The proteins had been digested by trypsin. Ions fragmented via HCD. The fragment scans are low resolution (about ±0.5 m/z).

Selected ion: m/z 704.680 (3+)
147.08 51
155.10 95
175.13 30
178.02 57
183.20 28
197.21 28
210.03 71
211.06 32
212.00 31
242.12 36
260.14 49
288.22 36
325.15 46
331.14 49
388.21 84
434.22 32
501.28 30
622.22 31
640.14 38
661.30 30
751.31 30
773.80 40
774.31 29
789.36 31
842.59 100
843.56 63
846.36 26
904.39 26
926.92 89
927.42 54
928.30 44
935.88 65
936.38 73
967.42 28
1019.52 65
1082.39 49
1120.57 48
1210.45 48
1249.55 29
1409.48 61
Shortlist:
1) LKPLNHC[+57.0215]ETDDQC[+57.0215]IGALK - high, 99%
Modified residues: carbamidomethylation on C7 and carbamidomethylation on C13 | Matched intensity: 43% | Bonds covered: 14 of 17 | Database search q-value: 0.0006 | Neutral mass: 2111.018 Da | Termini: one end was not made by the enzyme
Marked peaks:
147.08	y_1 +K
260.14	y_2 +L
331.14	y_3 +A
388.21	y_4 +G
501.28	y_5 +I
661.30	y_6 +C[+57.0215]
789.36	y_7 +Q
904.39	y_8 +D
1019.52	y_9 +D
1120.57	y_10 +T
1249.55	y_11 +E
1409.48	y_12 +C[+57.0215]
773.80	y_13++ +H
936.38	y_16++ +PLN
242.12	b_2 +LK
926.92	b_16++
846.36	b_7-NH3